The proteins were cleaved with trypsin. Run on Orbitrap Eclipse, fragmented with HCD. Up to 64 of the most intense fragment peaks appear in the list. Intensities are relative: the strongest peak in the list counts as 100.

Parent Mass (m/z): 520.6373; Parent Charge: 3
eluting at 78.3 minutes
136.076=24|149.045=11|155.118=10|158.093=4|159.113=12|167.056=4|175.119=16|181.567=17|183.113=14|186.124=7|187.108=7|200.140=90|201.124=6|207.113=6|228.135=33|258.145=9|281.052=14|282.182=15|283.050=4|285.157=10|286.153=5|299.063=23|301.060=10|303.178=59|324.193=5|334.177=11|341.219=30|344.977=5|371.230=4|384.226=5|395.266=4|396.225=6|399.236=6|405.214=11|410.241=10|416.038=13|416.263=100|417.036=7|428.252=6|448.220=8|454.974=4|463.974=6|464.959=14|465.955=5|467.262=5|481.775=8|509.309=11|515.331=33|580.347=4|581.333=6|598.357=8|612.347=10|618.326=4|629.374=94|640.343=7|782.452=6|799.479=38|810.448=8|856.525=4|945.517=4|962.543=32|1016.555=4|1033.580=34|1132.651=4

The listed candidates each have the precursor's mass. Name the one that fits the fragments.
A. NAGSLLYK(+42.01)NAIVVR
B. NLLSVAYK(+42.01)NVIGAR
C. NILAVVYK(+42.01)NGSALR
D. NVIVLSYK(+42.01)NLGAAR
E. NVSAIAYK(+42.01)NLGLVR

Option B: NLLSVAYK(+42.01)NVIGAR.

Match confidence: 0.99
Ions assigned:
mz,ion
136.08,imm(Y)
158.09,y1-NH3
159.11,internal SV-CO
175.12,y1
183.11,internal LS-H2O
187.11,internal SV
200.14,a2
201.12,internal LS
228.14,b2
258.15,internal SVA
285.16,internal K(+42.01)N
286.15,y3-NH3
303.18,y3
324.19,b3-NH3
334.18,internal YK(+42.01)
341.22,b3
371.23,internal LSVA
384.23,internal K(+42.01)NV
399.24,y4-NH3
405.21,internal AYK(+42.01)
410.24,b4-H2O
416.26,y4
428.25,b4
448.22,internal YK(+42.01)N
481.78,y8++
509.31,b5-H2O
515.33,y5
580.35,b6-H2O
581.33,b6-NH3
598.36,b6
612.35,y6-NH3
629.37,y6
782.45,y7-NH3
799.48,y7
945.52,y8-NH3
962.54,y8
1016.56,y9-NH3
1033.58,y9
1132.65,y10